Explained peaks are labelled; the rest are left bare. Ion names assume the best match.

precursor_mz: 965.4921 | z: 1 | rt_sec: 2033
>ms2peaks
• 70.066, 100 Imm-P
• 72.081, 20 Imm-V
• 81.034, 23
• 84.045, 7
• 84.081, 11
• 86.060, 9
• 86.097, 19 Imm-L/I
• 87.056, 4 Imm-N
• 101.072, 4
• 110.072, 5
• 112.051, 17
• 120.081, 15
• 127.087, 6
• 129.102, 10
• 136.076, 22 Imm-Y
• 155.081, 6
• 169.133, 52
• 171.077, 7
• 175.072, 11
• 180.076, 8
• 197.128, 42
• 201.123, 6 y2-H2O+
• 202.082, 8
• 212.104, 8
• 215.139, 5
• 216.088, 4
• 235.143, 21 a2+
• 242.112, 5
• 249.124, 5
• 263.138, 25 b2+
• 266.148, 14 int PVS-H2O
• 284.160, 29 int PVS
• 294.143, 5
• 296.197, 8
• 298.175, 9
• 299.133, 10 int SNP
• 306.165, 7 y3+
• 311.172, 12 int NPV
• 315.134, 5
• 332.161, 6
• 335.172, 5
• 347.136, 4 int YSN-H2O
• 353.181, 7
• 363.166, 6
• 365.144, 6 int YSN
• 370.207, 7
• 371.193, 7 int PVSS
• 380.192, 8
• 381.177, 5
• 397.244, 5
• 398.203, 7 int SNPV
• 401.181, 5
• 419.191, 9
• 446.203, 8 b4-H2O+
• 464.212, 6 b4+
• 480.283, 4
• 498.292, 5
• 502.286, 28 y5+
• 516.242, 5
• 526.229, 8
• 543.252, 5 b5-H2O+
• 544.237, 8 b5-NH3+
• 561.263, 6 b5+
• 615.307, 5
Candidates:
* VYSNPVSSL (confidence 0.99)
Mods: none | Monoisotopic mass: 964.4866 Da | Error: -1.8 ppm | Matched intensity: 49% | Bond coverage: 4 of 8 | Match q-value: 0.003 | Source protein: Myocyte-specific enhancer factor 2C (MEF2C, Q06413) | Organism: Homo sapiens | Observed mass: 964.485 Da

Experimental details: The biological material was derived from Homo sapiens. Sample details: material: kidney tumour tissue; clinical group: renal cell carcinoma; extract: HLA class I immunopeptides (W6/32 immunoprecipitation); fraction: 2. Digestion protocol: none (no protease). Instrument for these spectra: Q Exactive HF.